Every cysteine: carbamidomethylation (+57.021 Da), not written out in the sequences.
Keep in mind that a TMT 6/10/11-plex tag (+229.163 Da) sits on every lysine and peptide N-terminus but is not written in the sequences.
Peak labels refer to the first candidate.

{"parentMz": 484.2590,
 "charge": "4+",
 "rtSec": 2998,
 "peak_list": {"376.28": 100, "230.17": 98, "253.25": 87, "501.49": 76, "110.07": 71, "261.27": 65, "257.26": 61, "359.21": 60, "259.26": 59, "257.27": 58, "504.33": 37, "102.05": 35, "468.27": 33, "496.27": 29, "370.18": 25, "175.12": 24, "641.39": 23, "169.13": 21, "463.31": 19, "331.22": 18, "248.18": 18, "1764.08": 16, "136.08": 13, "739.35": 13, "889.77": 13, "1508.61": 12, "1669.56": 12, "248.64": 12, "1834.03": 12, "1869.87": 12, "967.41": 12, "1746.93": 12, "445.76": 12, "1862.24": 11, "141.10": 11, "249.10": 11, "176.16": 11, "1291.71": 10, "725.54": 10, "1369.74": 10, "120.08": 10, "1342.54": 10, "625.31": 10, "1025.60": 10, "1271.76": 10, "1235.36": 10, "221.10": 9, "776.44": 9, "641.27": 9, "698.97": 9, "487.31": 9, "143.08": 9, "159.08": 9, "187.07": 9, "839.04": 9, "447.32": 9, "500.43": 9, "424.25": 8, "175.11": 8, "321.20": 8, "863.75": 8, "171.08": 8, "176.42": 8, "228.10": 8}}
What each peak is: 376.28 y1 | 504.33 y2 | 641.39 y3 | 321.20 y3++ | 359.21 b1 | 496.27 b2 | 248.64 b2++ | 625.31 b3 | 739.35 b4 | 370.18 b4++ | 487.31 y2-NH3 | 331.22 a1 | 468.27 a2 | 102.05 Imm-E | 110.07 Imm-H | 230.17 intact tag
Proposed sequence: EHENPVETQHQK (very strong)
Modifications: only the fixed ones; Formula: C77[13C]8H134N22[15N]2O27; Calculated mass: 1933.0059 Da; Precursor error: +0.5 ppm; Backbone bonds with an ion: 7 of 11; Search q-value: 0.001; Observed mass: 1933.007 Da; Order taken from the database: P5-Q9

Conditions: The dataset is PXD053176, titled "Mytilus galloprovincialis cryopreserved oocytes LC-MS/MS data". Source organism: Mytilus galloprovincialis. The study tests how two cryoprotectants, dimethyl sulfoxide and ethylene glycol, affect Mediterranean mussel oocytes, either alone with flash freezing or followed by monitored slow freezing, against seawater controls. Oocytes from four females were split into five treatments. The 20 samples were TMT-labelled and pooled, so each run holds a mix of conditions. Conditions of this sample: material: oocytes; multiplexed conditions: seawater control, DMSO 1.5 M, ethylene glycol 1.5 M, each cryoprotectant with flash freezing or monitored slow freezing; fraction: 1. The enzyme used for digestion was trypsin. Instrument used: LTQ Orbitrap Elite.